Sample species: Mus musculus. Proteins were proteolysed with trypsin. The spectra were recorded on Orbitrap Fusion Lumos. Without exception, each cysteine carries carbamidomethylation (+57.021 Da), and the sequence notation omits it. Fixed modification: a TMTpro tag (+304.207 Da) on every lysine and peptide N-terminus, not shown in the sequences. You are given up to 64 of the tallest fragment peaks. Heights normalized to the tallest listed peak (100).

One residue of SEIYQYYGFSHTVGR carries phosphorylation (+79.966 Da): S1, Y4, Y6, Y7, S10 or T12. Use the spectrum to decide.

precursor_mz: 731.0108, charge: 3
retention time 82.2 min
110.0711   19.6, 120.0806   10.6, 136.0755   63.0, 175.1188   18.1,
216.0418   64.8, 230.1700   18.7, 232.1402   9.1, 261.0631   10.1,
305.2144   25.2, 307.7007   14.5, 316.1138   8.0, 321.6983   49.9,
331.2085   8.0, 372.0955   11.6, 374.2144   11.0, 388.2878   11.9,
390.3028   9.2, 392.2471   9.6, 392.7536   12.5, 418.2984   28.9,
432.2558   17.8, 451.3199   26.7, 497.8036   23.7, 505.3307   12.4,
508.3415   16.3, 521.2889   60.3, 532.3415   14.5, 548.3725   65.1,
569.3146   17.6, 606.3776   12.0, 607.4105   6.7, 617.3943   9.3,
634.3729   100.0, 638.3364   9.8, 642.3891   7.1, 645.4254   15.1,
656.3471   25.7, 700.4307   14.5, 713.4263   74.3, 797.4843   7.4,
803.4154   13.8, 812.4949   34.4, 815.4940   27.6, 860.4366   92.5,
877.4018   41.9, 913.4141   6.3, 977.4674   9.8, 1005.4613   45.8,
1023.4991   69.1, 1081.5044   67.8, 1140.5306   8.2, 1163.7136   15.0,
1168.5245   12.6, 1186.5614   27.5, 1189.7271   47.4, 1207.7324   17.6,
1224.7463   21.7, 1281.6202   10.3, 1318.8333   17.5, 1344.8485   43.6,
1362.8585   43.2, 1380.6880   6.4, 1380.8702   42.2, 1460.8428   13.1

The evidence from b4 at 877.4018, b5 at 1005.4613 and y10 at 1186.5614 fits Y4 and not Y6. The site that agrees with b1 at 392.2471, b2 at 521.2889 and b3 at 634.3729 is Y4 and not S1. The ions b4 at 877.4018, b5 at 1005.4613 and y9 at 1023.4991 fit Y4 and not Y7. The modified site is Y4, giving SEIY(+79.97)QYYGFSHTVGR.

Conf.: 99%
Fragment matches: {"634.37": "b3", "860.44": "y8", "1023.50": "y9", "216.04": "Y(ph) immonium", "136.08": "Y immonium", "521.29": "b2", "1005.46": "b5", "877.40": "b4", "1186.56": "y10", "656.35": "y6", "305.21": "intact tag", "110.07": "H immonium", "175.12": "y1", "432.26": "y4", "569.31": "y5", "803.42": "y7", "1168.52": "b6", "606.38": "a3", "372.10": "int Y(+79.97)Q", "120.08": "F immonium", "638.34": "y6-H2O", "977.47": "a5", "392.25": "b1", "232.14": "y2", "1140.53": "a6", "331.21": "y3"}